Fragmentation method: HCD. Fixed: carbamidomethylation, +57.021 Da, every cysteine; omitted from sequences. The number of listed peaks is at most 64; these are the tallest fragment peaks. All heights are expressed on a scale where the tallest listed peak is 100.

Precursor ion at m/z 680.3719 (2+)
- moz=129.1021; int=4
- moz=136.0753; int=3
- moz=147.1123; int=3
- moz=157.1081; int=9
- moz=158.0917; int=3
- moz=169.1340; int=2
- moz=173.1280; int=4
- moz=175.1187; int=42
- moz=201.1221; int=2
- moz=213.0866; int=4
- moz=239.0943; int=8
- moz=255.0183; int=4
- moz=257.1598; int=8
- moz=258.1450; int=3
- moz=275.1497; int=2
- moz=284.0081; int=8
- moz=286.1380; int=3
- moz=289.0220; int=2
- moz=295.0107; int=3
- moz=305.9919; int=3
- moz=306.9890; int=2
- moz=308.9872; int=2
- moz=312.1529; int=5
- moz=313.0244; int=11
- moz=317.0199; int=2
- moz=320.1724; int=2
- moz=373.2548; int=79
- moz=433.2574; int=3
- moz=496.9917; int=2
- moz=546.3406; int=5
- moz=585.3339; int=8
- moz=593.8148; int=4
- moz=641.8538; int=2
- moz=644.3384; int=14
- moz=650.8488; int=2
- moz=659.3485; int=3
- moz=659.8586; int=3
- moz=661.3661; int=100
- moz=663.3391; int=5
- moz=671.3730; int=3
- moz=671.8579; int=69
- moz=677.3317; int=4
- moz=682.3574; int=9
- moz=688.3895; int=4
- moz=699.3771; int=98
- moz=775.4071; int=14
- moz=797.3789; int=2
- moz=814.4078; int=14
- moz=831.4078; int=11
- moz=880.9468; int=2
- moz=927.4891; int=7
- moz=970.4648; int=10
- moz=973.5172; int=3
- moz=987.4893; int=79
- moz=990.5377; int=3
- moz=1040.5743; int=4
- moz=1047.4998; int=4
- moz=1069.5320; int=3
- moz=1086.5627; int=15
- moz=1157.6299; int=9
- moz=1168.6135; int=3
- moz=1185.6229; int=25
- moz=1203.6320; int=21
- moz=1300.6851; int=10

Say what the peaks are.
175.1187: y1 +R
373.2548: y3 +VV
585.3339: y5 +PD
699.3771: y6 +N
814.4078: y7 +D
927.4891: y8 +L
1040.5743: y9 +L
1203.6320: y10 +Y
320.1724: b2 +RY
433.2574: b3 +L
546.3406: b4 +L
661.3661: b5 +D
775.4071: b6 +N
987.4893: b8 +PD
1086.5627: b9 +V
1185.6229: b10 +V
157.1081: y1-18
158.0917: y1-17
257.1598: y2-17
682.3574: y6-17
797.3789: y7-17
593.8148: y10-17^2
644.3384: b5-17
970.4648: b8-17
1069.5320: b9-17
1168.6135: b10-17
1157.6299: a10
671.3730: precursor-18^2
671.8579: precursor-17^2
213.0866: PD internal
312.1529: PDV internal
136.0753: imm. Y

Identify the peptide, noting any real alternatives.
RYLLDNPDVVR (confident, 99%)